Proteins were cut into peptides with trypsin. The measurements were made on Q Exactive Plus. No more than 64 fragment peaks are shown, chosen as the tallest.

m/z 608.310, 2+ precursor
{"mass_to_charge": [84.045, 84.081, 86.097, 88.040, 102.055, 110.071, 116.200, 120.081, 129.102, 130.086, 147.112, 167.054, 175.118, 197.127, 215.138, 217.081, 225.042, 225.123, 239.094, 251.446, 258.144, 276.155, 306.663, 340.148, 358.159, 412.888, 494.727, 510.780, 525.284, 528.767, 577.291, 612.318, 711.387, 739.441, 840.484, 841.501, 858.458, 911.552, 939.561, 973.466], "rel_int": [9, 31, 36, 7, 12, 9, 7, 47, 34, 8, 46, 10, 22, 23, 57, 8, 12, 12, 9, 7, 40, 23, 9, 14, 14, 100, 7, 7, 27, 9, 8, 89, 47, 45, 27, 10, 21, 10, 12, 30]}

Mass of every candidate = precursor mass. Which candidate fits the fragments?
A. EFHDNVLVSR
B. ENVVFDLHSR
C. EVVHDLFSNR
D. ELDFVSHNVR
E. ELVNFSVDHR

The answer is ELDFVSHNVR, option D. Match counts for b and y ions: 1 for A, 1 for B, 1 for C, 7 for D and 2 for E.

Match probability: 99%
Assignments: 84.045 imm(E-H2O), 86.097 imm(L/I), 88.040 imm(D), 102.055 a_1, 110.071 imm(H), 120.081 imm(F), 175.118 y_1, 215.138 a_2, 225.123 b_2-H2O, 306.663 y_5 2+, 340.148 b_3-H2O, 358.159 b_3, 525.284 y_4, 612.318 y_5, 711.387 y_6, 858.458 y_7